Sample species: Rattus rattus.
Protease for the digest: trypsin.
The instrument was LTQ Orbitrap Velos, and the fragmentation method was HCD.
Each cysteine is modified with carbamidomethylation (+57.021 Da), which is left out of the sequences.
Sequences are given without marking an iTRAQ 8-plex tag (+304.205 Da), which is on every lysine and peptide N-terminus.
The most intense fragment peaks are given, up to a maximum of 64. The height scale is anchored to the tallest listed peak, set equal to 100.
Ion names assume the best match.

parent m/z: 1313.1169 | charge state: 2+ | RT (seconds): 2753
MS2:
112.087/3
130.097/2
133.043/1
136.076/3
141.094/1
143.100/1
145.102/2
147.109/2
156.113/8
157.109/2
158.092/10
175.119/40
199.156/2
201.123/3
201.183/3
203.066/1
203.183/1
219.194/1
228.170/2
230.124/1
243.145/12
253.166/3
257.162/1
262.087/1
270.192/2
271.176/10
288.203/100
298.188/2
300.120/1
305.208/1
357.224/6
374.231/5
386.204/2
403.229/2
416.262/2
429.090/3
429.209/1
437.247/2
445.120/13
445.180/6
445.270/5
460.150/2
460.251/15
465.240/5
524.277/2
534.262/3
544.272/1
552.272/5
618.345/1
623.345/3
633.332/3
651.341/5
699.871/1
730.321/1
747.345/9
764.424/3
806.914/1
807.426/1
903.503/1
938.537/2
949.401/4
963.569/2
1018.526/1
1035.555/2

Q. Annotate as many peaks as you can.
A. 175.119 (y1); 288.203 (y2); 403.229 (y3); 465.240 (b1); 552.272 (b2); 651.341 (b3); 764.424 (b4); 1035.555 (b6); 699.871 (b9(2+)); 806.914 (b11(2+)); 157.109 (y1-H2O); 158.092 (y1-NH3); 270.192 (y2-H2O); 271.176 (y2-NH3); 386.204 (y3-NH3); 747.345 (y6-CH4SO); 949.401 (y8-CH4SO); 534.262 (b2-H2O); 633.332 (b3-H2O); 903.503 (b5-NH3); 1018.526 (b6-NH3); 437.247 (a1); 524.277 (a2); 623.345 (a3); 201.123 (int SL); 203.066 (int DS); 262.087 (int CT); 112.087 (imm R-NH3); 133.043 (imm C(cam)); 136.076 (imm Y); 305.208 (whole tag); 807.426 (b11(2+) isotope)

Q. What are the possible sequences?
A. CSVIRDSLYVDSDCTM(ox)DIR (prob. 99%)

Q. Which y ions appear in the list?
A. y1, y2 and y3.